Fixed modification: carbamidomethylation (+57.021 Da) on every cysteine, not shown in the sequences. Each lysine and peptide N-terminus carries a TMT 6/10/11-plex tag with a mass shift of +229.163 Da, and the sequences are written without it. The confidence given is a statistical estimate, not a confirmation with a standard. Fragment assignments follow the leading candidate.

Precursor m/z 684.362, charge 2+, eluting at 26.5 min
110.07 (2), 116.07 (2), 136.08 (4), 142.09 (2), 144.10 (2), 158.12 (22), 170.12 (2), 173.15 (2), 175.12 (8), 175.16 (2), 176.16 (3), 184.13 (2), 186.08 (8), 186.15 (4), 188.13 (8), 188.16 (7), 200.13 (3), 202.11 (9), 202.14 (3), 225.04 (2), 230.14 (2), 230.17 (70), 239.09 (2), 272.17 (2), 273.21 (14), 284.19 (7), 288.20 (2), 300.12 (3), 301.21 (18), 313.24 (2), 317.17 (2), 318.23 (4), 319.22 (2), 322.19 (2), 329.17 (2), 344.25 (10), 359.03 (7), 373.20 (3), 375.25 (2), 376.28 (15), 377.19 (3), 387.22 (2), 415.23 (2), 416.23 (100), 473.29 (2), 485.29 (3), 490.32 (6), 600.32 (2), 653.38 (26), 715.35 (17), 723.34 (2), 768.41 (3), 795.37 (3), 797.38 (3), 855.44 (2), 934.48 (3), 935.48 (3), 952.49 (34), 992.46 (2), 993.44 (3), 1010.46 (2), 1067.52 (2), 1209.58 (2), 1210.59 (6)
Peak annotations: 376.28: y1 | 490.32: y2 | 653.38: y3 | 768.41: y4 | 855.44: y5 | 952.49: y6 | 1067.52: y7 | 301.21: b1 | 416.23: b2 | 600.32: b4 | 715.35: b5 | 992.46: b7 | 473.29: y2-NH3 | 934.48: y6-H2O | 935.48: y6-NH3 | 273.21: a1 | 300.12: DPS internal | 136.08: Y immonium | 230.17: intact tag
Suggested sequence: ADPSDYNK
Confidence: 99%
PTMs: only the fixed ones | Share of listed intensity explained: 65% | Bond coverage: 7 of 7 | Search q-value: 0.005 | From protein: Aconitate hydratase, mitochondrial (Aco2, Q99KI0) | Protein positions: 710-717 | Organism: Mus musculus | Cleavage: one end was not made by the enzyme | Residues the ladder does not order: none

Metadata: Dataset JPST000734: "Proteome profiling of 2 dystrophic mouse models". The analysed material came from Mus musculus. Conditions of this sample: strain: C57BL/6 background; material: tibialis anterior muscle; health: mixed: healthy and Duchenne muscular dystrophy models; multiplexed genotypes: wild type, mdx, mdx52 (3 mice each); fraction: IEF fraction 22. Digestion was done with trypsin. Acquired on Q Exactive with HCD.